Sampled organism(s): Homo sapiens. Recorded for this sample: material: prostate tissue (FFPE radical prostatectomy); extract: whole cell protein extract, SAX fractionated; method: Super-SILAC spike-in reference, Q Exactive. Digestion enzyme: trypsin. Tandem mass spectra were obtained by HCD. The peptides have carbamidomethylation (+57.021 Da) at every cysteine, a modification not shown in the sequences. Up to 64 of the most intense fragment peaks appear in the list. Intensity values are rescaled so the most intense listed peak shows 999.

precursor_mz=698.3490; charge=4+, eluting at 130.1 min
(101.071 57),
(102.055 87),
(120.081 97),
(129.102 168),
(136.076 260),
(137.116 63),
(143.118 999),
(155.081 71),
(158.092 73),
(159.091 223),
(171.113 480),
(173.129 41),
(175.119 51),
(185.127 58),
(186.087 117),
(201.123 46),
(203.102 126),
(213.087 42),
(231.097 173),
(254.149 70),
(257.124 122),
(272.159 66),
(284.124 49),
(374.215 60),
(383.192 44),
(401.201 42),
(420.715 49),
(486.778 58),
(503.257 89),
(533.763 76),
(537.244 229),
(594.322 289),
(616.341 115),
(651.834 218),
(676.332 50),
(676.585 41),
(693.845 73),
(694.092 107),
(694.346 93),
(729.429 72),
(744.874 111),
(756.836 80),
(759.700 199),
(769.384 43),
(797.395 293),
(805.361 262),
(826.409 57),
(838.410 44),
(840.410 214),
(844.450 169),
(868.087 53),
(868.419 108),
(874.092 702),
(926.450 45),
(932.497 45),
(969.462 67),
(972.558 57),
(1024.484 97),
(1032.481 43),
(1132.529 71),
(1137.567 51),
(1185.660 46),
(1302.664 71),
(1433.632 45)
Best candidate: AVTELGRPDAEYWN[+0.9840]SQKDILEQAR (prob. 0.98)
Modified residues: deamidation on N14
Molecular formula: C121H188N34O42
Calculated mass: 2789.3620 Da
Precursor mass error: +1.7 ppm
Intensity explained: 72%
Species: Homo sapiens
Explained peaks:
a2: 143.118
y22^3+: 874.092
b2: 171.113
y20^3+: 797.395
y10^2+: 594.322
imm(Y): 136.076
imm(W): 159.091
y11^2+: 651.834
y21^3+: 840.410
y19^3+: 759.700
internal-TE: 231.097
y7: 844.450
internal-TE-CO: 203.102
y5: 616.341
prec-NH3^4+: 694.092
prec-NH3^4+ isotope: 694.346
y4: 503.257
imm(E): 102.055
prec-H2O^4+: 693.845
y1-NH3: 158.092
y6: 729.429
y11: 1302.664
b3-H2O: 254.149
b3: 272.159
y3: 374.215
y8^2+: 486.778
y13^2+: 826.409
imm(Q): 101.071
y1: 175.119
internal-PDA: 284.124
internal-VT: 201.123
y15^2+: 926.450
b4-H2O: 383.192
y17^2+: 1032.481
b4: 401.201
internal-PD: 213.087
internal-VT-CO: 173.129